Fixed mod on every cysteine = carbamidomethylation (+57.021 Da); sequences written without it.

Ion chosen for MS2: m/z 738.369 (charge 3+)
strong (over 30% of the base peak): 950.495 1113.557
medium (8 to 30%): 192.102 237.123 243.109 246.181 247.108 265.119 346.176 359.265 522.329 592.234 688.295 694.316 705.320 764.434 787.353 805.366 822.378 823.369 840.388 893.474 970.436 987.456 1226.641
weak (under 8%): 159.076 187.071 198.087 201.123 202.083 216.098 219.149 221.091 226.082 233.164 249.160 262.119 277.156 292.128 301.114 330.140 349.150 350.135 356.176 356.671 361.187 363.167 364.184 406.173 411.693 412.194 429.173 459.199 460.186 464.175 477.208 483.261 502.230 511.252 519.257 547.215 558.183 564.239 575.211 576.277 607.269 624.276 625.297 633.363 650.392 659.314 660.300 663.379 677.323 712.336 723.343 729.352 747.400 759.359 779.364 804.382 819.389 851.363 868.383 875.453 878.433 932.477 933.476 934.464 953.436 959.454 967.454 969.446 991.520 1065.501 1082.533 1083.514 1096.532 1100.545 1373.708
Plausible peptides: {"YTVFNSQFLYGENQYLVK": 0.99}
Formula: C105H149N23O30 | Monoisotopic mass: 2212.0841 Da | Backbone bonds with an ion: 15 of 17 | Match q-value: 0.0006 | Observed mass: 2212.085 Da
Peak assignments: y2 = 246.181 | y3 = 359.265 | y4 = 522.329 | y5 = 650.392 | y6 = 764.434 | y7 = 893.474 | y8 = 950.495 | y9 = 1113.557 | y10 = 1226.641 | y11 = 1373.708 | b2 = 265.119 | b3 = 364.184 | b4 = 511.252 | b5 = 625.297 | b6 = 712.336 | b7 = 840.388 | b8 = 987.456 | b9 = 1100.545 | y5-NH3 = 633.363 | y6-NH3 = 747.400 | y8-H2O = 932.477 | y9-NH3 = 1096.532 | b2-H2O = 247.108 | b3-H2O = 346.176 | b6-H2O = 694.316 | b7-H2O = 822.378 | b7-NH3 = 823.369 | b8-H2O = 969.446 | b8-NH3 = 970.436 | b9-H2O = 1082.533 | b9-NH3 = 1083.514 | a2 = 237.123 | a4 = 483.261 | internal-GE-CO = 159.076 | internal-GE = 187.071 | internal-SQ-H2O = 198.087 | internal-TV = 201.123 | internal-NS = 202.083 | internal-SQ = 216.098 | internal-YG = 221.091 | internal-NQ = 243.109 | internal-LY-CO = 249.160 | internal-FN = 262.119 | internal-LY = 277.156 | internal-QY = 292.128 | internal-GEN = 301.114 | internal-NSQ = 330.140 | internal-FNS = 349.150 | internal-YGE = 350.135 | internal-VFN = 361.187 | internal-SQF = 363.167 | internal-NQY = 406.173 | internal-GENQ = 429.173 | internal-YGEN = 464.175 | internal-FNSQ = 477.208 | internal-NQYL = 519.257

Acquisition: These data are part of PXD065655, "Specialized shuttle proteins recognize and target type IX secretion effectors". Species: Flavobacterium johnsoniae. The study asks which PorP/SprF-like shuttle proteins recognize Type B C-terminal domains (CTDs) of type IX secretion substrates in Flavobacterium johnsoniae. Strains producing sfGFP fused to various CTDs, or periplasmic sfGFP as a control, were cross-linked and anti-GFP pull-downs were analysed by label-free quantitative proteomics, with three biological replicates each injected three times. Sample details: strain: CJ1827 (streptomycin-resistant derivative of ATCC 17061); material: cell lysate; medium: Casitone Yeast Extract (CYE); extract: anti-GFP co-immunoprecipitation after DSSO cross-linking. Proteins were cut into peptides with trypsin. Instrument | Q Exactive Plus. The peak lists were processed by MaxQuant, which moves fragments of known charge to their 1+ m/z.